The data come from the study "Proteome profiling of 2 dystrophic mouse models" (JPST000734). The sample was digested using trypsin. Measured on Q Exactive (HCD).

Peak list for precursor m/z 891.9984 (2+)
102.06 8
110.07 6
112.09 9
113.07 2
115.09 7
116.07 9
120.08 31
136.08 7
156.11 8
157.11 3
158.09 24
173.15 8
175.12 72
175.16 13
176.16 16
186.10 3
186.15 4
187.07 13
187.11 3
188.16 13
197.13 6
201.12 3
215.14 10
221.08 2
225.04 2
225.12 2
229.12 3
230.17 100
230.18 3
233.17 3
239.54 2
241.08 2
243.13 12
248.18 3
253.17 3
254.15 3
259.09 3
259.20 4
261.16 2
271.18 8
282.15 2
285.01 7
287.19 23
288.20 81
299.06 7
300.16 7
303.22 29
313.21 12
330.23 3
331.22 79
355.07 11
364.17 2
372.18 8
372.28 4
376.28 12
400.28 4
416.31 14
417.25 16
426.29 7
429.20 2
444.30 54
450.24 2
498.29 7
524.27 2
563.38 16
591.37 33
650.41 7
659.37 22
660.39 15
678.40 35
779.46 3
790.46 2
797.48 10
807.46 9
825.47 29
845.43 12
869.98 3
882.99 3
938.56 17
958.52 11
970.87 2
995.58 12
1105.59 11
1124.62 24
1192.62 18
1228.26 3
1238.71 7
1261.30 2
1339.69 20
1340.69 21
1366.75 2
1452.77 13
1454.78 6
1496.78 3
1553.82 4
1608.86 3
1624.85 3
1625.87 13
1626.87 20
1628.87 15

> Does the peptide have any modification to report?
Yes. Reportable: a TMT 6/10/11-plex tag on the N-terminus.

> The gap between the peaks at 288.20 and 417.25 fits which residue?
Here the gap is 129.05, a match for glutamate (E) with its residue mass of 129.04.

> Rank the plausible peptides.
[TMT6plex]-TLFSFLGEIEELR - 99%

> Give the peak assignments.
230.17 intact tag, 288.20 y2+, 331.22 b1+, 175.12 y1+, 444.30 b2+, 678.40 b4+, 591.37 b3+, 120.08 imm F, 825.47 b5+, 303.22 a1+, 1124.62 b8+, 158.09 y1-NH3+, 659.37 y5+, 1340.69 y11+ 13C, 1339.69 y11+, 1192.62 y10+, 938.56 b6+, 417.25 y3+, 563.38 a3+, 416.31 a2+, 1452.77 y12+, 187.07 int(GE), 995.58 b7+, 243.13 int(EI), 845.43 y7+, 1105.59 y9+, 958.52 y8+, 215.14 int(EI-CO), 797.48 a5+, 112.09 imm R-NH3, 807.46 b5-H2O+, 102.06 imm E, 372.18 int(EIE), 271.18 y2-NH3+, 300.16 int(LGE), 650.41 a4+, 426.29 b2-H2O+, 259.09 int(EE), 157.11 y1-H2O+, 882.99 parent-H2O++, 233.17 int(LF-CO), 1608.86 b12+, 1366.75 b10+, 282.15 int(LGE-H2O), 241.08 int(EE-H2O), 261.16 int(LF), 225.12 int(EI-H2O), 429.20 int(GEIE)

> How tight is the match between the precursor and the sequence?
By calculation the m/z is 891.9956, which means an error of +3.1 ppm.